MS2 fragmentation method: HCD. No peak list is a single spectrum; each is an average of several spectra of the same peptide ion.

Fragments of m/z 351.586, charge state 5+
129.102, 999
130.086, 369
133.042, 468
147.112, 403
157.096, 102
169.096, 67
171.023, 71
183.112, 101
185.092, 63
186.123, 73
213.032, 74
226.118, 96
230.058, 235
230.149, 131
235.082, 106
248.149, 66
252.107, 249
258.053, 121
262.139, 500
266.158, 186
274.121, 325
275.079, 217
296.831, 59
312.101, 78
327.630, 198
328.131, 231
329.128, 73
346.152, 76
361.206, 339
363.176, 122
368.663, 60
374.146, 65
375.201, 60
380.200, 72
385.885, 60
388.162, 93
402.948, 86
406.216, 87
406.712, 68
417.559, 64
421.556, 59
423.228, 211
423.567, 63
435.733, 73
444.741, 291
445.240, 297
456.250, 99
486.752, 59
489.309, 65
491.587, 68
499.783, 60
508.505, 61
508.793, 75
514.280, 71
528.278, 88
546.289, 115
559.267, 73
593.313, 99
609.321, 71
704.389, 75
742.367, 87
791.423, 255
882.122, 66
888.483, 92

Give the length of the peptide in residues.
Residue count: 15.

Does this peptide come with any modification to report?
Yes, namely carbamidomethylation on C2.

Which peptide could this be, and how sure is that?
IC[+57.0215]NVNHKPSNTKVDK [0.99]

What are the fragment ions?
y1 = 147.112; y2 = 262.139; y3 = 361.206; y6 = 704.389; y7 = 791.423; y8 = 888.483; y8^2 = 444.741; y8^3 = 296.831; y9^2 = 508.793; y11^3 = 423.228; y12^3 = 456.250; b2 = 274.121; b3 = 388.162; y1-H2O = 129.102; y1-NH3 = 130.086; y8-H2O^2 = 435.733; y9-H2O^2 = 499.783; int C[+57.0215]NV = 374.146; int NHK = 380.200; int PSNTK = 528.278; C(cam) immonium = 133.042; y11^3 13C = 423.567; y8^2 13C = 445.240